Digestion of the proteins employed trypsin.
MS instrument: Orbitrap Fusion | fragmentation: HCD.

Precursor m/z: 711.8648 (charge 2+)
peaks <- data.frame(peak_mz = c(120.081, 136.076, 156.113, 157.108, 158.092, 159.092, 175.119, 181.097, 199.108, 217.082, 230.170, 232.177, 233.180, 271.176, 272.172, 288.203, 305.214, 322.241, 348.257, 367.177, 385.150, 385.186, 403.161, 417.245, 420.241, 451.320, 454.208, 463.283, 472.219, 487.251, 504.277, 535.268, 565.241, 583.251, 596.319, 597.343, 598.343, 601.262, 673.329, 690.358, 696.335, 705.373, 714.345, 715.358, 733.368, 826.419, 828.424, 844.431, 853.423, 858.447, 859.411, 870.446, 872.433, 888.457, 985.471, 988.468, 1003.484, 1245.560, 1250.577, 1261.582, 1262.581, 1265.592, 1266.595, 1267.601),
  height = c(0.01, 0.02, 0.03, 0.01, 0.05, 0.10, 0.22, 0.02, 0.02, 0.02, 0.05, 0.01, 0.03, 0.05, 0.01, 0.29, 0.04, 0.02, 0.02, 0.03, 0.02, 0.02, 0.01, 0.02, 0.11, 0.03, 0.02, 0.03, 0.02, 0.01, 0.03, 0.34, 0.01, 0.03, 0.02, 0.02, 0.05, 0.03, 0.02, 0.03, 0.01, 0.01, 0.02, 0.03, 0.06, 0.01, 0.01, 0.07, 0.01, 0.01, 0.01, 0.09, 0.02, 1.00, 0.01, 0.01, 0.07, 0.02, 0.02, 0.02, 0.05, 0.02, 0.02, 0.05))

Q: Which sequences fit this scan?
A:
#1 [+304.2071]-DDPTWSELR - secure

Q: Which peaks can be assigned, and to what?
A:
157.108  y1-H2O
158.092  y1-NH3
159.092  immonium W
175.119  y1
181.097  internal-PT-H2O
199.108  internal-PT
217.082  internal-SE
271.176  y2-NH3
288.203  y2
305.214  cleaved tag
367.177  internal-PTW-H2O
385.150  internal-WSE-H2O
385.186  internal-PTW
403.161  internal-WSE
417.245  y3
420.241  b1
472.219  internal-PTWS
487.251  y4-NH3
504.277  y4
535.268  b2
601.262  internal-PTWSE
673.329  y5-NH3
690.358  y5
705.373  a4
714.345  internal-PTWSEL
715.358  b4-H2O
733.368  b4
870.446  y7-H2O
888.457  y7
985.471  y8-H2O
988.468  b6-H2O
1003.484  y8